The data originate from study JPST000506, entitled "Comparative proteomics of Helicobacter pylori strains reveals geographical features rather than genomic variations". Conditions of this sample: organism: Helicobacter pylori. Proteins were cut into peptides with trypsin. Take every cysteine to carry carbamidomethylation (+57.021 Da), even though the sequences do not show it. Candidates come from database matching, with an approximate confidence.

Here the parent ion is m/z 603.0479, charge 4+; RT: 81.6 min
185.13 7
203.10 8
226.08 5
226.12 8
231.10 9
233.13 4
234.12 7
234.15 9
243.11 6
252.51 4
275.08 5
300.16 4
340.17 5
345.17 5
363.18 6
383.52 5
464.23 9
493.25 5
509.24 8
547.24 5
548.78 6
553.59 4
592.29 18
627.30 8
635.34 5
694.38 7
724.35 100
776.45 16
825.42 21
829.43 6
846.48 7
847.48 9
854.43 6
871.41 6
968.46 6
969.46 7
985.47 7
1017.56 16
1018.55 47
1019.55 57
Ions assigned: {"y2 +SK": 234.15, "y3 +E": 363.18, "y4 +T": 464.23, "y5 +Y": 627.30, "y6 +P": 724.35, "y7 +F": 871.41, "y8 +N": 985.47, "b2 +PQ": 226.12, "b3 +N": 340.17, "b9": 968.46, "b10²⁺ +Q": 548.78, "b11²⁺ +S": 592.29, "y3-H2O": 345.17, "b9+i": 969.46}
Peptide candidates:
1. PQNKPTSSQQSLQNFPYTESK: almost certain
Modifications: none
Formula: C104H161N29O37
Theoretical neutral mass: 2408.1608 Da
Bond coverage: 12 of 20
Source protein: Competence protein (A0A6F8EWF7)
Protein positions: 124-144
Precursor neutral mass: 2408.162 Da